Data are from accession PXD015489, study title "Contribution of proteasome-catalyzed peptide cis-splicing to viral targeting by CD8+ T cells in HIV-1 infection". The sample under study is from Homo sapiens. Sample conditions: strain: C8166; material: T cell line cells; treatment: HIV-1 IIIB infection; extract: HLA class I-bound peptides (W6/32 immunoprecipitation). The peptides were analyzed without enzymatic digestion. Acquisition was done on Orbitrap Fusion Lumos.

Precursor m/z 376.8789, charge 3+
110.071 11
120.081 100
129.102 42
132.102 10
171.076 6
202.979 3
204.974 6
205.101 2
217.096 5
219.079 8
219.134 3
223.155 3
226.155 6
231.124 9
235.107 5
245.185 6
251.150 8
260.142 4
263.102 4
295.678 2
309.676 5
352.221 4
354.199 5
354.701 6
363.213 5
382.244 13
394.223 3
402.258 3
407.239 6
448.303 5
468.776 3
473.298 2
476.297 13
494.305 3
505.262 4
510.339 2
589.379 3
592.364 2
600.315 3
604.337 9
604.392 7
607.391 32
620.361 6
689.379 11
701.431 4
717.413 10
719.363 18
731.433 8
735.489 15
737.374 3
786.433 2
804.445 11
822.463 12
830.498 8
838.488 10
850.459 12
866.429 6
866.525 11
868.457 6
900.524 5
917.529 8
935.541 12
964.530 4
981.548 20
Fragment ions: {"y1 +L": 132.102, "y2 +L": 245.185, "y3 +H": 382.244, "y4 +K": 510.339, "y5 +P": 607.391, "y6 +K": 735.489, "y7 +M": 866.525, "y8 +D": 981.548, "b2 +FD": 263.102, "y8-NH3": 964.530, "b7-H2O": 866.429, "a2": 235.107, "HL-CO internal": 223.155, "KP internal": 226.155, "HL internal": 251.150, "MK internal": 260.142, "PKH internal": 363.213, "PKHL internal": 476.297, "imm. H": 110.071, "imm. F": 120.081}
Shortlist:
1. FDMKPKHLL	firm, 99%
PTMs: none | Calculated monoisotopic mass: 1127.6161 Da | Precursor mass error: -1.1 ppm | Explained intensity: 48% | Bonds covered: 8 of 8 | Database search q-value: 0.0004 | Source protein: GTP-binding protein 4 (GTPBP4, Q9BZE4) | Protein positions: 614-622 | Species: Homo sapiens | Order not fixed by the main ion series: none